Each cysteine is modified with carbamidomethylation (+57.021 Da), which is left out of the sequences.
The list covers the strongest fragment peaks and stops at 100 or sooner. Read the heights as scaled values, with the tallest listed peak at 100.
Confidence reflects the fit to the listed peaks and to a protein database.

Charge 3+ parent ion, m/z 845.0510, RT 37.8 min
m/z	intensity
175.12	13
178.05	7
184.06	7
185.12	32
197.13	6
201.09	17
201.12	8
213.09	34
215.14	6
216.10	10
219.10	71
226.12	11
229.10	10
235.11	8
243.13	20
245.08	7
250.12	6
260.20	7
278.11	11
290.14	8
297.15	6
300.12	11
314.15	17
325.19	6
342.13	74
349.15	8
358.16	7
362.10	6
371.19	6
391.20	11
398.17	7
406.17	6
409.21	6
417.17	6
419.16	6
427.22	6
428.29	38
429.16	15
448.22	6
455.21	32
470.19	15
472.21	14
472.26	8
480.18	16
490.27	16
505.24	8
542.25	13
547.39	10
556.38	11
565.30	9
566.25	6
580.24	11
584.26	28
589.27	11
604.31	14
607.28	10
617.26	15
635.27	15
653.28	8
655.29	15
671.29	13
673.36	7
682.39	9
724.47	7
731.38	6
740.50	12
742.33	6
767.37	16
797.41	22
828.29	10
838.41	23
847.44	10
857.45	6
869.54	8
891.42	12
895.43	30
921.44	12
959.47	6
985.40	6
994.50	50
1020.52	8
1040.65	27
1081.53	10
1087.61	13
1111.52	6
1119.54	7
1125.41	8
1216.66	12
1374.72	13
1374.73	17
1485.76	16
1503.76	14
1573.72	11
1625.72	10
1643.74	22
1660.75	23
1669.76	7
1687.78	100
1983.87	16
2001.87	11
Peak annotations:
219.10 → y2
290.14 → y3
391.20 → b3
490.27 → b4
604.31 → b5
767.37 → b6
838.41 → b7
895.43 → b8
448.22 → b8++
994.50 → b9
1081.53 → b10
1573.72 → b14
1660.75 → b15
2001.87 → b18
201.09 → y2-H2O
472.26 → b4-H2O
1643.74 → b15-NH3
1983.87 → b18-H2O
235.11 → a2
300.12 → int SPD
342.13 → int PDE
349.15 → int NYA
358.16 → int DEL
406.17 → int NYAG
417.17 → int STNN
429.16 → int SPDE
455.21 → int PDEL
584.26 → int PDELE
655.29 → int PDELEA
Interpretation: FDKVNYAGVSTNNYSPDELEAAE (secure, 99%)
Molecular formula: C110H161N27O42
Calculated monoisotopic mass: 2532.1292 Da
Precursor error: +0.8 ppm
Intensity explained: 39%
Cleavages seen: 13 of 22
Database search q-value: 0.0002

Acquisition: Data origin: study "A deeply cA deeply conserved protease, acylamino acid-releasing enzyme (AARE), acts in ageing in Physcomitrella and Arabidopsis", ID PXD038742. The sample: organism: Physcomitrella patens. The digestion used trypsin. Spectrometer: Q Exactive.